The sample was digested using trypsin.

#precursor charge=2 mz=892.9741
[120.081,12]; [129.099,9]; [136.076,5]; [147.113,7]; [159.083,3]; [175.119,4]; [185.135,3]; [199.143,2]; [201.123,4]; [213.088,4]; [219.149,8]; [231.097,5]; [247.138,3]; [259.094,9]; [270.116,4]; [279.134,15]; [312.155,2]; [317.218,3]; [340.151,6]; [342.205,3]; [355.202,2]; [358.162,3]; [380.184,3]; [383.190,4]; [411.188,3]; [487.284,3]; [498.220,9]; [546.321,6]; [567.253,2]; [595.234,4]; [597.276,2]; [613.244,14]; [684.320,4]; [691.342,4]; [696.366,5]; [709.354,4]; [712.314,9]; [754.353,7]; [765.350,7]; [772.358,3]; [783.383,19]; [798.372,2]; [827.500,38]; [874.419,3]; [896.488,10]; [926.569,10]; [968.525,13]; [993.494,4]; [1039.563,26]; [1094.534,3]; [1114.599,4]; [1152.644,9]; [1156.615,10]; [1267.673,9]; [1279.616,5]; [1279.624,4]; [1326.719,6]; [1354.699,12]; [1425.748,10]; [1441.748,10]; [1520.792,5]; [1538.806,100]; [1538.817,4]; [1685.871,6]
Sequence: VFPN[Deamidated]GLDDVPALTQGIK (confident, 99%)
Mods: deamidation on N4
Elemental formula: C81H129N19O26
Monoisotopic mass: 1783.9356 Da
Explained intensity: 48%
Cleavages seen: 10 of 16
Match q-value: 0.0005
Order not fixed by the main ion series: G5-L6, P10-L12, T13-Q14, G15-I16
Interpreted peaks:
[120.081,12] immonium F; [129.099,9] unknown; [136.076,5] unknown; [147.113,7] y1; [159.083,3] unknown; [175.119,4] unknown; [185.135,3] unknown; [199.143,2] unknown; [201.123,4] unknown; [213.088,4] internal-PN[Deamidated]; [219.149,8] a2; [231.097,5] unknown; [247.138,3] unknown; [259.094,9] unknown; [270.116,4] unknown; [279.134,15] unknown; [312.155,2] internal-DVP; [317.218,3] y3; [340.151,6] unknown; [342.205,3] unknown; [355.202,2] unknown; [358.162,3] unknown; [380.184,3] unknown; [383.190,4] internal-PN[Deamidated]GL; [411.188,3] unknown; [487.284,3] unknown; [498.220,9] internal-PN[Deamidated]GLD; [546.321,6] y5; [567.253,2] unknown; [595.234,4] unknown; [597.276,2] unknown; [613.244,14] internal-PN[Deamidated]GLDD; [684.320,4] unknown; [691.342,4] unknown; [696.366,5] unknown; [709.354,4] unknown; [712.314,9] unknown; [754.353,7] unknown; [765.350,7] unknown; [772.358,3] unknown; [783.383,19] unknown; [798.372,2] unknown; [827.500,38] y8; [874.419,3] unknown; [896.488,10] unknown; [926.569,10] y9; [968.525,13] unknown; [993.494,4] unknown; [1039.563,26] unknown; [1094.534,3] unknown; [1114.599,4] unknown; [1152.644,9] unknown; [1156.615,10] y11; [1267.673,9] unknown; [1279.616,5] unknown; [1279.624,4] unknown; [1326.719,6] y13; [1354.699,12] unknown; [1425.748,10] unknown; [1441.748,10] y14; [1520.792,5] y15-H2O; [1538.806,100] y15; [1538.817,4] unknown; [1685.871,6] y16